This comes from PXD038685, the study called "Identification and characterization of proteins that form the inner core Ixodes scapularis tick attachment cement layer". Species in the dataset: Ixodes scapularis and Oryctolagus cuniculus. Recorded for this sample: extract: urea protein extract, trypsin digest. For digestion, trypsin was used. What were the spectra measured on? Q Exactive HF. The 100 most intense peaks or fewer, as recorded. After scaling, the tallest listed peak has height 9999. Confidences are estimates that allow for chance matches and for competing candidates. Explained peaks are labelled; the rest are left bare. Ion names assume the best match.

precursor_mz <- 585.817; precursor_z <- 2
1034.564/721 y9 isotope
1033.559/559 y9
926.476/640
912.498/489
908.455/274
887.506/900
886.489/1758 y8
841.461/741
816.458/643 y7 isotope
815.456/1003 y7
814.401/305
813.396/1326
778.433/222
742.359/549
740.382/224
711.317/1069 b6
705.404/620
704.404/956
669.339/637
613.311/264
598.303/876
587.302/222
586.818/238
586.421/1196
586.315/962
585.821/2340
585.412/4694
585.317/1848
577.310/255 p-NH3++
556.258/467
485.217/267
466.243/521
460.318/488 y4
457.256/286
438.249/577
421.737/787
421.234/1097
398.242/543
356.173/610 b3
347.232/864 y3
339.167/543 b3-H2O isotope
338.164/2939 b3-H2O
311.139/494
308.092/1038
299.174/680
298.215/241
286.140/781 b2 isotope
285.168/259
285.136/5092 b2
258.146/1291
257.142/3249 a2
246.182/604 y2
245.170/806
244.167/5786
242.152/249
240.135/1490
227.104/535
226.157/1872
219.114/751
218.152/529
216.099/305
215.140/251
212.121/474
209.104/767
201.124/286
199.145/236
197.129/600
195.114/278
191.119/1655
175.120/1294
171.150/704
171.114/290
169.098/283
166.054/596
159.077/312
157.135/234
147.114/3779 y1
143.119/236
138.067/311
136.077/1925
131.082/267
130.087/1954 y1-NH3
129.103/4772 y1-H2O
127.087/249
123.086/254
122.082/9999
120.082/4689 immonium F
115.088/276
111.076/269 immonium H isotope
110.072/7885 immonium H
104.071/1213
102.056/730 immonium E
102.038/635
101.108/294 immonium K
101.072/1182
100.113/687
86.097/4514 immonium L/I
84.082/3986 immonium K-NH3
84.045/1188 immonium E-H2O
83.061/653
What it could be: {"HFAPEEITVK": 0.99}
PTMs: none
Matched intensity: 45%
Bond coverage: 7 of 9
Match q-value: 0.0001
Looks chimeric with: ASVAHFEALPK [z=2] - b2 at 159.077, y2 at 244.167, b3 at 258.146, b5 at 466.243, b6 at 613.311, y6 at 704.404, b7 at 742.359, b8 at 813.396, y7 at 841.461, y8 at 912.498, b9 at 926.476